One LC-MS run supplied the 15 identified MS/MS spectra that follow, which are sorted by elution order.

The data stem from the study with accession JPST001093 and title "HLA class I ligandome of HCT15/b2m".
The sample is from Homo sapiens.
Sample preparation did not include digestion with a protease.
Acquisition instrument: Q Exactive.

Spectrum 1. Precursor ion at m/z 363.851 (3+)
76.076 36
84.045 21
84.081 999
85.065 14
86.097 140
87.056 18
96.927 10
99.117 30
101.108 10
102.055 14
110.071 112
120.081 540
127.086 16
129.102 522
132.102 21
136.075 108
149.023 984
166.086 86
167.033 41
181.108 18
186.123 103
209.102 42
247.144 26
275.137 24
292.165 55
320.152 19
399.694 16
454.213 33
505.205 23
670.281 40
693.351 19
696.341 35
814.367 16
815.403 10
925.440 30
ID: KYKSEGKCF (confidence 99%)
Matched intensity: 46% | Neutral mass: 1088.531 Da
Identified fragments:
  84.05 Imm-E-H2O
  84.08 Imm-K-NH3
  101.11 a_1
  102.06 Imm-E
  120.08 Imm-F
  136.08 Imm-Y
  166.09 y_1
  275.14 b_2-NH3
  292.17 b_2
  399.69 y_7 2+
  454.21 y_4
  670.28 y_6
  693.35 b_6

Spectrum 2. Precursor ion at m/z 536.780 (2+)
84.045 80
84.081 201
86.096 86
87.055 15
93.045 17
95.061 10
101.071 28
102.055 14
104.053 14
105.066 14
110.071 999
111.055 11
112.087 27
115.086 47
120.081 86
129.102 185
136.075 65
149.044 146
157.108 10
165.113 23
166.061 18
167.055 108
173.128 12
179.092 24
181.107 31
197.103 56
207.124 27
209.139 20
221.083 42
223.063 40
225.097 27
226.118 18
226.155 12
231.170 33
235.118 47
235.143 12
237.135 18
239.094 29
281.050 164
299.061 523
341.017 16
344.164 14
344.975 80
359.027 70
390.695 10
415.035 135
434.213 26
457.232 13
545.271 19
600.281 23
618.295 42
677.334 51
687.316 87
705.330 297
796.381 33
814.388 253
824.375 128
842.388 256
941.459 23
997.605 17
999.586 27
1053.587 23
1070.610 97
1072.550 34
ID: RYNPSSHVL (confidence 99%)
Matched intensity: 50% | Neutral mass: 1071.545 Da
Identified fragments:
  86.10 Imm-L/I
  87.06 Imm-N
  110.07 Imm-H
  112.09 Imm-R-NH3
  136.08 Imm-Y
  197.10 internal-SH-CO
  209.14 internal-HV-CO
  225.10 internal-SH
  231.17 y_2
  237.14 internal-HV
  344.16 b_6-H2O 2+
  434.21 b_3
  600.28 b_5-H2O
  618.30 b_5
  677.33 a_6
  687.32 b_6-H2O
  705.33 b_6
  814.39 a_7
  824.38 b_7-H2O
  842.39 b_7
  941.46 b_8
  1072.55 prec

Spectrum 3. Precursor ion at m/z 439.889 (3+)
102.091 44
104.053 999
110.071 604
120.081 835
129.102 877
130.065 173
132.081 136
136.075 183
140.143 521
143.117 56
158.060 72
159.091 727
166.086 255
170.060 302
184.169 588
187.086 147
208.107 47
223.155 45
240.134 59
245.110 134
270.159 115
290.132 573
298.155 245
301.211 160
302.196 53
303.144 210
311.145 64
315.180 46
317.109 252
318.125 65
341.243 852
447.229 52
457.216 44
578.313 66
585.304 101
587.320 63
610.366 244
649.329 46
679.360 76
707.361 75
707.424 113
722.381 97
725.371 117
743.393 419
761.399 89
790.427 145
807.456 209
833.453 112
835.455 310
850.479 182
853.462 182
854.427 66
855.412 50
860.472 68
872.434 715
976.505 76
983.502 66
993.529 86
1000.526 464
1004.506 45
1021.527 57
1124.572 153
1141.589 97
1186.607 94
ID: MWKEGNRIHF (confidence 99%)
Matched intensity: 44% | Neutral mass: 1316.645 Da
Identified fragments:
  104.05 Imm-M
  110.07 Imm-H
  120.08 Imm-F
  159.09 Imm-W
  166.09 y_1
  290.13 a_2
  303.14 y_2
  315.18 internal-WK
  318.13 b_2
  457.22 internal-EGNR
  743.39 y_6
  854.43 y_7-H2O
  855.41 y_7-NH3
  872.43 y_7
  983.50 y_8-NH3
  1000.53 y_8
  1186.61 y_9

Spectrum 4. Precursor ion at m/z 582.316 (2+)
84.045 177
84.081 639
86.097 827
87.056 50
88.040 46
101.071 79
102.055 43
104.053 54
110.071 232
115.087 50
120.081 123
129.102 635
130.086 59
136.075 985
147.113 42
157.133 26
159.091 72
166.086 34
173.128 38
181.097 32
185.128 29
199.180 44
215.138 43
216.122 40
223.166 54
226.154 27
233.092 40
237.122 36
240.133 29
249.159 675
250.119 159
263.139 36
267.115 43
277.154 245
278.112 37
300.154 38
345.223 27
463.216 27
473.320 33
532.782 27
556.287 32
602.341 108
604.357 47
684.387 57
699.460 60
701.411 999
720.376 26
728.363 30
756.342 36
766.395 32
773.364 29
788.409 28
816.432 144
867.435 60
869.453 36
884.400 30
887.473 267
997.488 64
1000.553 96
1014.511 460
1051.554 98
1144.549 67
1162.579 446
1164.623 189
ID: YLADPMKARV (confidence 99%)
Matched intensity: 56% | Neutral mass: 1162.617 Da
Identified fragments:
  84.08 Imm-K-NH3
  86.10 Imm-L/I
  88.04 Imm-D
  104.05 Imm-M
  136.08 Imm-Y
  157.13 internal-LA-CO
  185.13 internal-LA
  249.16 a_2
  277.15 b_2
  300.15 internal-LAD
  345.22 y_3
  463.22 b_4
  473.32 y_4
  604.36 y_5
  684.39 y_6-NH3
  701.41 y_6
  816.43 y_7
  869.45 y_8-H2O
  887.47 y_8
  1000.55 y_9

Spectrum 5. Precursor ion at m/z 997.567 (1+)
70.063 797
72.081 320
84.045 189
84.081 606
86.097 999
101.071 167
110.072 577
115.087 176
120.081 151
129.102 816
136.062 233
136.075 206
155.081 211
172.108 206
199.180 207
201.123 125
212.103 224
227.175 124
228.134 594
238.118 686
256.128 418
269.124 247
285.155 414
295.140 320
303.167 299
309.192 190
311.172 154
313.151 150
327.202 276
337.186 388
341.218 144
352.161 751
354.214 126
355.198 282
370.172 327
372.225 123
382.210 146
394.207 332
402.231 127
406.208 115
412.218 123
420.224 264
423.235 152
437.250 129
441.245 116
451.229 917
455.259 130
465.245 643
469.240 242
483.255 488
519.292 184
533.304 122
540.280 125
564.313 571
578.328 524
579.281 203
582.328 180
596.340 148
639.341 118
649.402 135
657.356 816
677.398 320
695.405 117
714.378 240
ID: ILGGPGTVQGV (confidence 99%)
Matched intensity: 47% | Neutral mass: 996.560 Da
Identified fragments:
  70.06 Imm-P
  72.08 Imm-V
  84.05 Imm-Q-NH3
  86.10 Imm-L/I
  101.07 Imm-Q
  199.18 a_2
  212.10 internal-GGP
  227.18 b_2
  228.13 internal-LGG
  238.12 internal-PGT-H2O
  256.13 internal-PGT
  269.12 internal-GGPG
  285.16 y_3-H2O
  303.17 y_3
  313.15 internal-GPGT
  341.22 b_4
  355.20 internal-PGTV
  402.23 y_4
  483.26 internal-PGTVQ
  540.28 internal-PGTVQG
  578.33 b_7-H2O
  596.34 b_7
  639.34 y_7-H2O
  657.36 y_7
  677.40 b_8-H2O
  695.41 b_8
  714.38 y_8

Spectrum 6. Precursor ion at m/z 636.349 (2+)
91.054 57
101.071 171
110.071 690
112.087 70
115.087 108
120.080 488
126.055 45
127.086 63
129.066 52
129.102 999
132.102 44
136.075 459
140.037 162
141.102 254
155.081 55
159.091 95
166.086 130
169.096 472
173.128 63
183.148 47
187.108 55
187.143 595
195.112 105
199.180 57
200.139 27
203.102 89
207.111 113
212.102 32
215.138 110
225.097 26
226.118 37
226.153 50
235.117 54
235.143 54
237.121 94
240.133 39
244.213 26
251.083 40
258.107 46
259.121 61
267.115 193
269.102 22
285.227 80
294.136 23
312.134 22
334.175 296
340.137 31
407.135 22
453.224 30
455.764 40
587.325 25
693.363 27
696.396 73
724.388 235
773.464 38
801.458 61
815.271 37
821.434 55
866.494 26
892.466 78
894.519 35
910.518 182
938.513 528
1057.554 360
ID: TLPSRVFHPAF (confidence 99%)
Matched intensity: 45% | Neutral mass: 1270.683 Da
Identified fragments:
  110.07 Imm-H
  112.09 Imm-R-NH3
  120.08 Imm-F
  166.09 y_1
  187.14 a_2
  215.14 b_2
  237.12 y_2
  334.18 y_3
  453.22 y_4-H2O
  587.33 internal-PSRVF
  724.39 internal-PSRVFH
  773.46 a_7
  801.46 b_7
  910.52 a_8
  938.51 b_8
  1057.55 y_9

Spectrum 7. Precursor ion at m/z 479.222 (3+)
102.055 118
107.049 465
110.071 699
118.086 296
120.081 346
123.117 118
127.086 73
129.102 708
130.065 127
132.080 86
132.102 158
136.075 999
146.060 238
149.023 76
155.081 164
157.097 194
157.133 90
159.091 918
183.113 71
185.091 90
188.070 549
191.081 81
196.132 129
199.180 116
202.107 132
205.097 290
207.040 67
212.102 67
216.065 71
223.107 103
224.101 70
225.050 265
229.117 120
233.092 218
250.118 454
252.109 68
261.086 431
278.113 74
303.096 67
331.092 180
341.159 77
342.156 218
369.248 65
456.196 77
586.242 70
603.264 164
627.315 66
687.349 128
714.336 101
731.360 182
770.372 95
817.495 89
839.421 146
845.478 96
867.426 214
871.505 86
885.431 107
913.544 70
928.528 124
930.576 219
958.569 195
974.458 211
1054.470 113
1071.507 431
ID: NYSPGWKFNHW (confidence 99%)
Matched intensity: 49% | Neutral mass: 1434.644 Da
Identified fragments:
  110.07 Imm-H
  120.08 Imm-F
  127.09 internal-PG-CO
  136.08 Imm-Y
  155.08 internal-PG
  157.10 internal-SP-CO
  159.09 Imm-W
  185.09 internal-SP
  205.10 y_1
  250.12 a_2
  252.11 internal-NH
  261.09 b_2-NH3
  278.11 b_2
  341.16 internal-PGW
  342.16 y_2
  456.20 y_3
  586.24 y_4-NH3
  603.26 y_4
  714.34 y_5-NH3
  731.36 y_5
  974.46 y_7
  1071.51 y_8

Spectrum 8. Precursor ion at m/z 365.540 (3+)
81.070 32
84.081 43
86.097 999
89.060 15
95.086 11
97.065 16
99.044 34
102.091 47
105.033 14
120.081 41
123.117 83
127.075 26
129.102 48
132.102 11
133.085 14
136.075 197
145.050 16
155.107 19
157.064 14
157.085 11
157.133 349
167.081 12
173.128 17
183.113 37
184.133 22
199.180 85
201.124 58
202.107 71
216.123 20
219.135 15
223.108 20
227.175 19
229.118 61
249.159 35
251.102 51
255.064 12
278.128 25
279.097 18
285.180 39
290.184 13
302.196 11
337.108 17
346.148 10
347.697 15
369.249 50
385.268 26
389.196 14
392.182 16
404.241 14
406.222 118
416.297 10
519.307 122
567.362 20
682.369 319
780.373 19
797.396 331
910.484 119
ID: ALLDYIKRC (confidence 99%)
Matched intensity: 76% | Neutral mass: 1093.598 Da
Identified fragments:
  84.08 Imm-K-NH3
  86.10 Imm-L/I
  136.08 Imm-Y
  157.13 a_2
  199.18 internal-LL-CO
  201.12 internal-LD-CO
  227.18 internal-LL
  229.12 internal-LD
  251.10 internal-DY-CO
  278.13 y_2
  279.10 internal-DY
  389.20 y_3-NH3
  392.18 internal-LDY
  406.22 y_3
  519.31 y_4
  682.37 y_5
  780.37 y_6-NH3
  797.40 y_6
  910.48 y_7

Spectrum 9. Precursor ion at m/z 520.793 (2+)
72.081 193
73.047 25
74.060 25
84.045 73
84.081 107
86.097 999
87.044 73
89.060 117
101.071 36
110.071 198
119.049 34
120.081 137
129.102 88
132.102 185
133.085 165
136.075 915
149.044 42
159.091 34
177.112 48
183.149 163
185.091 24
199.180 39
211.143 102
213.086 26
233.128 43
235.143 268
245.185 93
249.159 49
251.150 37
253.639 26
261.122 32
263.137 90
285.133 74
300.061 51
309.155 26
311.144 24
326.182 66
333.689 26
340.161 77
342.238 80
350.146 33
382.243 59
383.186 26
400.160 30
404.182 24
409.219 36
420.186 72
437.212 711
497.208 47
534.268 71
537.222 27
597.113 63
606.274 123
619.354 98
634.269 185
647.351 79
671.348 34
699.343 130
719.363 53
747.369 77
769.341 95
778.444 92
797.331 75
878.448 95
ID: VYPPGGQPLL (confidence 90%)
Matched intensity: 61% | Neutral mass: 1039.571 Da
Identified fragments:
  72.08 Imm-V
  84.05 Imm-Q-NH3
  86.10 Imm-L/I
  101.07 Imm-Q
  132.10 y_1
  136.08 Imm-Y
  183.15 internal-PL-CO
  211.14 internal-PL
  233.13 internal-YP-CO
  235.14 a_2
  245.19 y_2
  261.12 internal-YP
  263.14 b_2
  309.16 internal-PPGG
  340.16 internal-PGGQ
  342.24 y_3
  437.21 internal-PPGGQ
  534.27 internal-PPGGQP
  671.35 a_7
  699.34 b_7
  778.44 y_8

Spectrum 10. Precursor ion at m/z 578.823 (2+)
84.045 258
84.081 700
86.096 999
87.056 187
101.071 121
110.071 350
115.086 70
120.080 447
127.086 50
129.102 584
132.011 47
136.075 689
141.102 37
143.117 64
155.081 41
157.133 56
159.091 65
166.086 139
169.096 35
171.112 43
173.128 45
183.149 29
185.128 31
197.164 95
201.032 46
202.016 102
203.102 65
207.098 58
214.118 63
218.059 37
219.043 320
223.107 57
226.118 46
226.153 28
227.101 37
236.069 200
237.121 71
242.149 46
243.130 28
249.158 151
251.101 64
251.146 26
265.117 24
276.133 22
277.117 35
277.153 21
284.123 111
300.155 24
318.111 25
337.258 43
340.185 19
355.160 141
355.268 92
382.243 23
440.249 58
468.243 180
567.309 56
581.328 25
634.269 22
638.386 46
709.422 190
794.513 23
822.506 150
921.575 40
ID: KLLPADALVNC (confidence 99%)
Matched intensity: 45% | Neutral mass: 1155.631 Da
Identified fragments:
  84.08 Imm-K-NH3
  86.10 Imm-L/I
  87.06 Imm-N
  218.06 y_2-H2O
  219.04 y_2-NH3
  236.07 y_2
  284.12 internal-PAD
  300.16 internal-DAL
  318.11 y_3-NH3
  337.26 b_3-H2O
  355.16 internal-PADA
  355.27 b_3
  468.24 internal-PADAL
  567.31 internal-PADALV
  638.39 b_6
  709.42 b_7
  794.51 a_8
  822.51 b_8
  921.58 b_9

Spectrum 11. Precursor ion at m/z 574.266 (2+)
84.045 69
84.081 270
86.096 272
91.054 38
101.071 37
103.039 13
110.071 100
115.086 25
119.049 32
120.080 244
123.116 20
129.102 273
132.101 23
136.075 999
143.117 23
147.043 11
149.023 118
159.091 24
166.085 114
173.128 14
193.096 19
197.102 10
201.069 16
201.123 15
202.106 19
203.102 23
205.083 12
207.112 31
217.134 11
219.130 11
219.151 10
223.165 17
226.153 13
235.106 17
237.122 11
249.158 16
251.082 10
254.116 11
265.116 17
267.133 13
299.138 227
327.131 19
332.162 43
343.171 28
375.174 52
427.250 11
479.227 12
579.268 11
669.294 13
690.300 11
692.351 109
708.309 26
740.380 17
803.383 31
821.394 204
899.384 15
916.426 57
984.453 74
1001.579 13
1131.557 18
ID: YYEGRFPCL (confidence 99%)
Matched intensity: 60% | Neutral mass: 1146.517 Da
Identified fragments:
  84.05 Imm-E-H2O
  86.10 Imm-L/I
  120.08 Imm-F
  132.10 y_1
  136.08 Imm-Y
  201.07 internal-PC
  235.11 y_2
  299.14 a_2
  327.13 b_2
  332.16 y_3
  343.17 internal-EGR
  479.23 y_4
  669.29 b_5
  692.35 y_6
  803.38 y_7-H2O
  821.39 y_7
  984.45 y_8

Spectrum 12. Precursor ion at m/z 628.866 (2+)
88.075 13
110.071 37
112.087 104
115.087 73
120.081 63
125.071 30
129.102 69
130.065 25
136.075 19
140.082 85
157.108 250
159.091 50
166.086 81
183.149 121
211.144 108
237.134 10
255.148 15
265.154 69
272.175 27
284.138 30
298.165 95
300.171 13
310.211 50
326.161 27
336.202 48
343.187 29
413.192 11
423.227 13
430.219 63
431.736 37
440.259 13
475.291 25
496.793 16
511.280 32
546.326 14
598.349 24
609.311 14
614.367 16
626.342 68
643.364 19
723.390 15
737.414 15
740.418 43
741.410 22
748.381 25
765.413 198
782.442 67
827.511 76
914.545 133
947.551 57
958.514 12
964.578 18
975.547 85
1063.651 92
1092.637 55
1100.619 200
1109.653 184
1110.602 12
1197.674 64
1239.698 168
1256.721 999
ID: RWSPVRPLVF (confidence 99%)
Matched intensity: 57% | Neutral mass: 1255.717 Da
Identified fragments:
  112.09 Imm-R-NH3
  120.08 Imm-F
  159.09 Imm-W
  166.09 y_1
  265.15 y_2
  310.21 internal-PLV
  326.16 b_2-NH3
  343.19 b_2
  413.19 b_3-NH3
  430.22 b_3
  431.74 b_7-NH3 2+
  440.26 internal-SPVR
  475.29 y_4
  496.79 b_8 2+
  546.33 b_9 2+
  598.35 a_5
  609.31 b_5-NH3
  614.37 y_5-NH3
  626.34 b_5
  765.41 b_6-NH3
  782.44 b_6
  827.51 y_7
  914.55 y_8
  975.55 b_8-NH3
  1100.62 y_9
  1256.72 prec

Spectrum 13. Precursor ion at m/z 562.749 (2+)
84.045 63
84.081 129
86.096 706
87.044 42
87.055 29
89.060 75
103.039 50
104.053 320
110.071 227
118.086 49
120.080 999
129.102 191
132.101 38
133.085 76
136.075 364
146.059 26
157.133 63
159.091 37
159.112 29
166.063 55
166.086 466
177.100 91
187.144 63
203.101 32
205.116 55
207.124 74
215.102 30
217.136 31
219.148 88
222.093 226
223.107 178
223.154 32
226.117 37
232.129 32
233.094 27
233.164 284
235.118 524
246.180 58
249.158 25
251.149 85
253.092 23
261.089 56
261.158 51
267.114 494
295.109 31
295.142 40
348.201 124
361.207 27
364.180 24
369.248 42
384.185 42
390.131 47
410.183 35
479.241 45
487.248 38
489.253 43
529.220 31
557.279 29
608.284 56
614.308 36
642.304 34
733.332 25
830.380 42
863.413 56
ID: MYPHLMEGF (confidence 99%)
Matched intensity: 67% | Neutral mass: 1123.483 Da
Identified fragments:
  84.05 Imm-E-H2O
  86.10 Imm-L/I
  104.05 Imm-M
  110.07 Imm-H
  120.08 Imm-F
  136.08 Imm-Y
  166.09 y_1
  207.12 internal-PH-CO
  223.11 y_2
  223.15 internal-HL-CO
  233.09 internal-ME-CO
  235.12 internal-PH
  251.15 internal-HL
  261.09 internal-ME
  267.11 a_2
  295.11 b_2
  348.20 internal-PHL
  479.24 internal-PHLM
  529.22 b_4
  608.28 internal-PHLME
  614.31 a_5
  642.30 b_5
  733.33 y_6
  830.38 y_7

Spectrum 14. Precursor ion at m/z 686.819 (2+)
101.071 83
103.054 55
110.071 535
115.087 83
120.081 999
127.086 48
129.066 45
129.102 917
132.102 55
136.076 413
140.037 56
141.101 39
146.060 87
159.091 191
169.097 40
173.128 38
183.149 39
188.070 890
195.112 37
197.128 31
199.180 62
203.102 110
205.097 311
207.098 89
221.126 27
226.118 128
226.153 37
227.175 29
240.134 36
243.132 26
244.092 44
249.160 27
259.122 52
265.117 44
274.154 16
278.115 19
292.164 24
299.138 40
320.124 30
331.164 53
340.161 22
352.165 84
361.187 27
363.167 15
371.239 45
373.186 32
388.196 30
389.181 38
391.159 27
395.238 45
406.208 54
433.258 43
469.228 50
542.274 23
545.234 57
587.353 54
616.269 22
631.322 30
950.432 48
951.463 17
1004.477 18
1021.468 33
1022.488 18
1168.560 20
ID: KYNPQFGDAFW (confidence 99%)
Matched intensity: 39% | Neutral mass: 1371.623 Da
Identified fragments:
  101.07 Imm-Q
  120.08 Imm-F
  136.08 Imm-Y
  159.09 Imm-W
  205.10 y_1
  244.09 internal-GDA
  274.15 b_2-H2O
  292.16 b_2
  320.12 internal-FGD
  340.16 internal-NPQ
  352.17 y_2
  373.19 internal-PQF
  388.20 b_3-H2O
  389.18 b_3-NH3
  391.16 internal-FGDA
  406.21 b_3
  545.23 internal-PQFGD
  616.27 internal-PQFGDA
  631.32 b_5
  950.43 b_8
  1021.47 b_9
  1168.56 b_10

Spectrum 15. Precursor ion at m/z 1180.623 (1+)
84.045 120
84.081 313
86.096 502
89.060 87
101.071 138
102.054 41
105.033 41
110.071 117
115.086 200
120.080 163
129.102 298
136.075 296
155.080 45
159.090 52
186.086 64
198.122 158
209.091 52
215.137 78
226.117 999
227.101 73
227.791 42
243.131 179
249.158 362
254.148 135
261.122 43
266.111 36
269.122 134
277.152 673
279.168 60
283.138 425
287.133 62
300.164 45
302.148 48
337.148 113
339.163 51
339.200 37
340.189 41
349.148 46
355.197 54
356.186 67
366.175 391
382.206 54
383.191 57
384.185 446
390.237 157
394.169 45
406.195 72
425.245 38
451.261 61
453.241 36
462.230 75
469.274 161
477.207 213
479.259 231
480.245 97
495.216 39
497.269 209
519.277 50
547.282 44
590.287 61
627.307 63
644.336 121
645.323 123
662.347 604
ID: LYLEPQGTLF (confidence 90%)
Matched intensity: 48% | Neutral mass: 1179.616 Da
Identified fragments:
  84.05 Imm-E-H2O
  86.10 Imm-L/I
  101.07 Imm-Q
  102.05 Imm-E
  120.08 Imm-F
  136.08 Imm-Y
  249.16 a_2
  269.12 internal-QGT-H2O
  277.15 b_2
  279.17 y_2
  283.14 internal-PQG
  287.13 internal-QGT
  384.19 internal-PQGT
  390.24 b_3
  406.20 internal-YLE
  497.27 internal-PQGTL
  519.28 b_4
  547.28 y_5-H2O
  644.34 y_6-H2O
  645.32 y_6-NH3
  662.35 y_6